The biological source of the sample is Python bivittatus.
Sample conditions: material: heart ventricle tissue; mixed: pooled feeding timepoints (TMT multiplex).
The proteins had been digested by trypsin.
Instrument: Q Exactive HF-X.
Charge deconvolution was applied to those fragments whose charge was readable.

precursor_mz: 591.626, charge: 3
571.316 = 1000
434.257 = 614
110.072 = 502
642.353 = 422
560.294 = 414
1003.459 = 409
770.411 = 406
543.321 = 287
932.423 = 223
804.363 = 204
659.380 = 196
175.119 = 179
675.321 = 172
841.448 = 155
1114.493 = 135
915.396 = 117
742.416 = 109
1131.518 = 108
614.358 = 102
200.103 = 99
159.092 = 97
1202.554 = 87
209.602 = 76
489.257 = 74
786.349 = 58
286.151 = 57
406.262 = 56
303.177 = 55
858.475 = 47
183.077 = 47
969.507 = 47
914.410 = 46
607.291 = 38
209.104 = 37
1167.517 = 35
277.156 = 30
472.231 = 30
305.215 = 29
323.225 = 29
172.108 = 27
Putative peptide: (+304.21)-EHAQAQEDAWQR
Posterior probability: 0.99
Alternative assignments: -
Modifications: a TMTpro tag on the N-terminus; Calculated monoisotopic mass: 1771.8562 Da
Ion assignments:
571.316 = 1000 "b2+"
434.257 = 614 "b1+"
110.072 = 502 "immonium H"
642.353 = 422 "b3+"
560.294 = 414 "y4+"
1003.459 = 409 "y8+"
770.411 = 406 "b4+"
543.321 = 287 "a2+"
932.423 = 223 "y7+"
804.363 = 204 "y6+"
659.380 = 196 "?"
175.119 = 179 "y1+"
675.321 = 172 "y5+"
841.448 = 155 "b5+"
1114.493 = 135 "y9-NH3+"
915.396 = 117 "y7-NH3+"
742.416 = 109 "a4+"
1131.518 = 108 "y9+"
614.358 = 102 "a3+"
200.103 = 99 "int AQ"
159.092 = 97 "immonium W"
1202.554 = 87 "y10+"
209.602 = 76 "?"
489.257 = 74 "y3+"
786.349 = 58 "y6-H2O+"
286.151 = 57 "y2-NH3+"
406.262 = 56 "a1+"
303.177 = 55 "y2+"
858.475 = 47 "?"
183.077 = 47 "?"
969.507 = 47 "b6+"
914.410 = 46 "y7-H2O+"
607.291 = 38 "b8++"
209.104 = 37 "int HA"
1167.517 = 35 "?"
277.156 = 30 "b2-H2O++"
472.231 = 30 "y3-NH3+"
305.215 = 29 "intact tag"
323.225 = 29 "?"
172.108 = 27 "int AQ-CO"